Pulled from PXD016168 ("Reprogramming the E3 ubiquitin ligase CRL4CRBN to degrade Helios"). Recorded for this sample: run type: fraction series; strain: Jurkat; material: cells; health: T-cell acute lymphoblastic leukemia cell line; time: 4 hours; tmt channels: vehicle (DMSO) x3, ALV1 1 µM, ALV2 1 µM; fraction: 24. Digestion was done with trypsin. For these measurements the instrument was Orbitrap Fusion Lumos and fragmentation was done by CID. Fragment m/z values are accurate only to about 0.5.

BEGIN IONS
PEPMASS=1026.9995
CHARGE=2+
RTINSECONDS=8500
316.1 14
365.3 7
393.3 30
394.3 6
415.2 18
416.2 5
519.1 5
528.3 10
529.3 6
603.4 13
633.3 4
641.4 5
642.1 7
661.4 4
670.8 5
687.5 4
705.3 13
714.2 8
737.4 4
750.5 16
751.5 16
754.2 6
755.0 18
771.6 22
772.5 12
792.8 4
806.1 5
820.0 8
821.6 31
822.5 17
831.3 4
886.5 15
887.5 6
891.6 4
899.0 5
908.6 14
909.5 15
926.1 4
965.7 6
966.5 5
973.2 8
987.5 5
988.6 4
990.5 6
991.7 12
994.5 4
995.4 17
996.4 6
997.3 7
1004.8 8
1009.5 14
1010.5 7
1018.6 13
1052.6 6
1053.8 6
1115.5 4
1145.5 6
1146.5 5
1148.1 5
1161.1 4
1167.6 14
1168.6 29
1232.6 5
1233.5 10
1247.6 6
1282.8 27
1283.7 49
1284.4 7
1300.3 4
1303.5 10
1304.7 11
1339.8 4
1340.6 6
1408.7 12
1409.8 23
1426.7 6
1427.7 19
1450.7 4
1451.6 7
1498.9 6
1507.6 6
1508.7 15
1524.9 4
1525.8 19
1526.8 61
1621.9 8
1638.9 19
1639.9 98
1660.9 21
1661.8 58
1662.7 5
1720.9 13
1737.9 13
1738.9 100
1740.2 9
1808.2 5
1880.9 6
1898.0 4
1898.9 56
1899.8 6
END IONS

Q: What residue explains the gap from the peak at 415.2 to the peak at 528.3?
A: Observed difference: 113.1. Matching residue: leucine or isoleucine (L/I). Residue mass: 113.1.

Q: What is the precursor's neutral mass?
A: Computed: 2051.984 Da. Method: (m/z − 1.00728) × 2.

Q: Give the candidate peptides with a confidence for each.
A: (tmt)-YPLFASGSDDGSVIVC(cam)H, 99%

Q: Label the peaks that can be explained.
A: 316.1 [y2] | 415.2 [y3] | 528.3 [y4] | 771.6 [y7] | 886.5 [y8] | 1145.5 [y11] | 1232.6 [y12] | 1303.5 [y13] | 1450.7 [y14] | 1660.9 [y16] | 393.3 [b1] | 603.4 [b3] | 750.5 [b4] | 821.6 [b5] | 908.6 [b6] | 965.7 [b7] | 1052.6 [b8] | 1167.6 [b9] | 1282.8 [b10] | 1339.8 [b11] | 1426.7 [b12] | 1525.8 [b13] | 1638.9 [b14] | 1737.9 [b15] | 1898.0 [b16] | 1408.7 [b12-H2O] | 365.3 [a1] | 394.3 [b1 isotope] | 416.2 [y3 isotope] | 772.5 [y7 isotope] | 822.5 [b5 isotope] | 887.5 [y8 isotope] | 1146.5 [y11 isotope]

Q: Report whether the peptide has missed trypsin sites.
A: Zero.

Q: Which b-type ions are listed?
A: b1, b3, b4, b5, b6, b7, b8, b9, b10, b11, b12, b13, b14, b15 and b16.

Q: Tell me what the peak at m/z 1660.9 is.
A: m/z 1660.9 is y16: the last 16 residues (PLFASGSDDGSVIVCH), charge 1+.